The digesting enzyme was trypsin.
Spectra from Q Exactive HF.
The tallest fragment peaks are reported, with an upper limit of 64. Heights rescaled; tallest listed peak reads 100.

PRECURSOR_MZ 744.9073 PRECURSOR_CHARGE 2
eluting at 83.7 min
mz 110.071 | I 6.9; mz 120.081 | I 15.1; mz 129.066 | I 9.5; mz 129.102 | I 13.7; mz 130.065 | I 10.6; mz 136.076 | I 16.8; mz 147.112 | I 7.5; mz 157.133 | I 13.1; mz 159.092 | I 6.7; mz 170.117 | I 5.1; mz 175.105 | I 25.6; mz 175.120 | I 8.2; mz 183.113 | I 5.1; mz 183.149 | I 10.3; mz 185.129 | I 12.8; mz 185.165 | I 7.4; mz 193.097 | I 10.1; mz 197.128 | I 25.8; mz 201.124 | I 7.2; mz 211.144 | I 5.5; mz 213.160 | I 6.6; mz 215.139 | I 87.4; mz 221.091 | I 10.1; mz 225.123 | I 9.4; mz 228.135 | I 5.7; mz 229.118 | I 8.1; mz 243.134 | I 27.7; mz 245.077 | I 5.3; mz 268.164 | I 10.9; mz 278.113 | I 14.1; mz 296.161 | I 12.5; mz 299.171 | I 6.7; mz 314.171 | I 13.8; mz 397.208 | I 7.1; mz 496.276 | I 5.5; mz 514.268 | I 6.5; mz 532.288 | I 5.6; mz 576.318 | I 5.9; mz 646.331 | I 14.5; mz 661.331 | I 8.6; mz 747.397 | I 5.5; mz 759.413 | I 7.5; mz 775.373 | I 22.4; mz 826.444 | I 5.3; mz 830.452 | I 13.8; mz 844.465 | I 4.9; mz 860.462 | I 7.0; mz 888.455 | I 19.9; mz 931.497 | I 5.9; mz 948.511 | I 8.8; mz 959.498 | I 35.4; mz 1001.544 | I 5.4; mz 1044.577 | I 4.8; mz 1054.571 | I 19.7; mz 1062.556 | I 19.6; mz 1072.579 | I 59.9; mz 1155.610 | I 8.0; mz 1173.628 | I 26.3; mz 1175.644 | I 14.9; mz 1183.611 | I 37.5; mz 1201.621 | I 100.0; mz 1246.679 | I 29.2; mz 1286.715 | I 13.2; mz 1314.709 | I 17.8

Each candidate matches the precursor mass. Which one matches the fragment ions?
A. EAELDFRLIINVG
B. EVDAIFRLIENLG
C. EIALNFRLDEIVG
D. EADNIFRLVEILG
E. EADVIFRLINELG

C: EIALNFRLDEIVG. Tally of matched b and y ions: 2 for A, 1 for B, 11 for C, 1 for D and 0 for E.

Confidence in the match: confident
Peak assignments:
mz,ion
175.105,y2
948.511,y8
1062.556,y9
1175.644,y10
1246.679,y11
243.134,b2
314.171,b3
844.465,b7
1072.579,b9
1201.621,b10
1314.709,b11
931.497,y8-NH3
225.123,b2-H2O
296.161,b3-H2O
1054.571,b9-H2O
1183.611,b10-H2O
215.139,a2
1044.577,a9
1173.628,a10
1286.715,a11
157.133,internal IA-CO
185.129,internal IA
185.165,internal IV-CO
201.124,internal LD-CO
213.160,internal IV
228.135,internal LN
229.118,internal LD
245.077,internal DE
299.171,internal ALN
532.288,internal FRLD
120.081,imm(F)